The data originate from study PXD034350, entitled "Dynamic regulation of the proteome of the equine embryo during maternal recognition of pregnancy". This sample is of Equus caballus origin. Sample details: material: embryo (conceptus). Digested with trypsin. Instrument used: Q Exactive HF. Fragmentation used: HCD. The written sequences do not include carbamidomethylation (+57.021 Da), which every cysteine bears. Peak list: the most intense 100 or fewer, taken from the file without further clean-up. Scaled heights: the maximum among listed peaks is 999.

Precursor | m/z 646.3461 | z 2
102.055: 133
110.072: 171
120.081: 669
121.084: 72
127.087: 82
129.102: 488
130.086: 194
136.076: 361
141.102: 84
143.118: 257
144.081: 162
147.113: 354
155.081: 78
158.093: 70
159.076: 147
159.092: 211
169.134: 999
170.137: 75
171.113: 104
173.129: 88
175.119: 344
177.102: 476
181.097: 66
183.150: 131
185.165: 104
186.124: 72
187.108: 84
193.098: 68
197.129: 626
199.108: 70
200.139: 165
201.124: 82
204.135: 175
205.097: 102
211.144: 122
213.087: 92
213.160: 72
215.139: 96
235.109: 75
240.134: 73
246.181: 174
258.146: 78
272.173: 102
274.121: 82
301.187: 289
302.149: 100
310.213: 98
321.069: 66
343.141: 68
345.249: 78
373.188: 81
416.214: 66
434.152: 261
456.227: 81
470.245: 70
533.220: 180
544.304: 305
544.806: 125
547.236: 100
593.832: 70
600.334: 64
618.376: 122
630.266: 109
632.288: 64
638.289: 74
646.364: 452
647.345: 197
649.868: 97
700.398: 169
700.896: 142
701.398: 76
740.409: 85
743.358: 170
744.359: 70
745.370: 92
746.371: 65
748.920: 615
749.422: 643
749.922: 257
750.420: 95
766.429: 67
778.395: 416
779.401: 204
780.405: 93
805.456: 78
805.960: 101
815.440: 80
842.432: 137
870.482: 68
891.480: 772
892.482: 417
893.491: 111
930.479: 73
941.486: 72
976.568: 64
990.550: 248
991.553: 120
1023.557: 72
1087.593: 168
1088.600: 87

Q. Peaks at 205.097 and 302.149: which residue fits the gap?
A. Gap of 97.052 observed, consistent with residue mass 97.053 for proline (P).

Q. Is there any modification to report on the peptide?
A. The answer is no.

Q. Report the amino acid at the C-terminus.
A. K = lysine.

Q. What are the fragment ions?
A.
immonium F 120.081
immonium F isotope 121.084
y1-H2O 129.102
y1-NH3 130.086
y1 147.113
a2 177.102
b2 205.097
y2 246.181
b3 302.149
internal-PVI 310.213
y3 345.249
internal-VIC 373.188
internal-ICC 434.152
internal-PVIC 470.245
internal-VICC 533.220
y9++ 544.304
y9++ isotope 544.806
internal-ICCI 547.236
internal-PVICCI 743.358
internal-PVICCI isotope 744.359
y6 778.395
y6 isotope 779.401
y6 2nd isotope 780.405
y7 891.480
y7 isotope 892.482
y7 2nd isotope 893.491
y8 990.550
y8 isotope 991.553
y9 1087.593
y9 isotope 1088.600

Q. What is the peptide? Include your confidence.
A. GFPVICCIVVK
Confidence: 99%

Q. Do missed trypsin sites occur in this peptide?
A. No missed sites.